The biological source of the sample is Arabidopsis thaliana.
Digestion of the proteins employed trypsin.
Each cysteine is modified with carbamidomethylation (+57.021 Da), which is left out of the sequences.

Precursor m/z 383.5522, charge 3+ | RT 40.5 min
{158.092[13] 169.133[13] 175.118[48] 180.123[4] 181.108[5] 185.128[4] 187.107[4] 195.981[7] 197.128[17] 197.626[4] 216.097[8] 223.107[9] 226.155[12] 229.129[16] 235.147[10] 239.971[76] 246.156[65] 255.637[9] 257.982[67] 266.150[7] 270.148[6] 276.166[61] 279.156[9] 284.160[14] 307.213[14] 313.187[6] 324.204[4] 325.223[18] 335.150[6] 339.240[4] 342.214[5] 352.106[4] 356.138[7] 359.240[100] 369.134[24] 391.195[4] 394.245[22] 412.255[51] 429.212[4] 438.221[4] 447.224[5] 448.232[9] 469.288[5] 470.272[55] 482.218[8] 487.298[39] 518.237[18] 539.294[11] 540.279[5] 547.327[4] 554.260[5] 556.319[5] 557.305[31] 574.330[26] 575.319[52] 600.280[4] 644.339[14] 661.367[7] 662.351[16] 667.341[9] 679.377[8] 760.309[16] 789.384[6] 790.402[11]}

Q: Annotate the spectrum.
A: [(175.118, "y1 +R"), (246.156, "y2 +A"), (359.240, "y3 +L"), (180.123, "y3++"), (487.298, "y4 +Q"), (574.330, "y5 +S"), (226.155, "b2 +KP"), (325.223, "b3 +V"), (412.255, "b4 +S"), (575.319, "b5 +Y"), (662.351, "b6 +S"), (790.402, "b7 +Q"), (158.092, "y1-NH3"), (229.129, "y2-NH3"), (342.214, "y3-NH3"), (469.288, "y4-H2O"), (470.272, "y4-NH3"), (556.319, "y5-H2O"), (307.213, "b3-H2O"), (394.245, "b4-H2O"), (197.626, "b4-H2O++"), (557.305, "b5-H2O"), (279.156, "b5-H2O++"), (644.339, "b6-H2O"), (547.327, "a5"), (169.133, "internal-PV-CO"), (185.128, "internal-LA"), (187.107, "internal-VS"), (197.128, "internal-PV"), (216.097, "internal-SQ"), (266.150, "internal-PVS-H2O"), (284.160, "internal-PVS"), (313.187, "internal-QLA"), (447.224, "internal-PVSY")]

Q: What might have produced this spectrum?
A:
1. KPVSYSQLAR - 0.99

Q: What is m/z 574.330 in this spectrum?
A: It is y5 at m/z 574.330: the last 5 residues (SQLAR), charge 1+.

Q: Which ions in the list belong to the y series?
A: y1, y2, y3, y4 and y5.

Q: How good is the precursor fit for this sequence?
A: The m/z should be 383.5523 in theory, so the error is -0.2 ppm.

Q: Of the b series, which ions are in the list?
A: b2, b3, b4, b5, b6 and b7.